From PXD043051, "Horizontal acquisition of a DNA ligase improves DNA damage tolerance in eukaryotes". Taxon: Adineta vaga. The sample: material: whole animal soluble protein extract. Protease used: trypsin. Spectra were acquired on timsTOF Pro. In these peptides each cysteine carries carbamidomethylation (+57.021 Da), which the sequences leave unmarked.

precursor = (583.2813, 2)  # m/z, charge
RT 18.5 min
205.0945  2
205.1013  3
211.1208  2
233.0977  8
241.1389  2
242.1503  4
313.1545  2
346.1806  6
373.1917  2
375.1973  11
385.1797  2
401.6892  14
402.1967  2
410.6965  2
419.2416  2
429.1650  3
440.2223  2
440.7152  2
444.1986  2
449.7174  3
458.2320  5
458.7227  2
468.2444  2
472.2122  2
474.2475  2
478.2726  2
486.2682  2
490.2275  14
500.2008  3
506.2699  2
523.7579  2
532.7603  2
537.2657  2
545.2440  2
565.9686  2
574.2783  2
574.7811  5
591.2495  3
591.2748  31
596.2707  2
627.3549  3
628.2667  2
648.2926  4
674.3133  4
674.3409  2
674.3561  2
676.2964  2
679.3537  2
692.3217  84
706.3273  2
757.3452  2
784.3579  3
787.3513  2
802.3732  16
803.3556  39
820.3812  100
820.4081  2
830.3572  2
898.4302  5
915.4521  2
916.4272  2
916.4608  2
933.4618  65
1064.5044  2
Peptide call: TMIQTTDAER, 0.99
Calculated monoisotopic mass: 1164.5445 Da; Error: +3.1 ppm
Identified fragments: 375.1973: y3; 490.2275: y4; 591.2748: y5; 692.3217: y6; 820.3812: y7; 410.6965: y7++; 933.4618: y8; 1064.5044: y9; 532.7603: y9++; 233.0977: b2; 346.1806: b3; 474.2475: b4; 472.2122: y4-H2O; 674.3133: y6-H2O; 802.3732: y7-H2O; 803.3556: y7-NH3; 401.6892: y7-H2O++; 915.4521: y8-H2O; 916.4272: y8-NH3; 458.2320: y8-H2O++; 458.7227: y8-NH3++; 523.7579: y9-H2O++; 205.1013: a2; 574.2783: precursor-H2O++; 242.1503: IQ internal; 373.1917: MIQ internal; 916.4608: y8-H2O 13C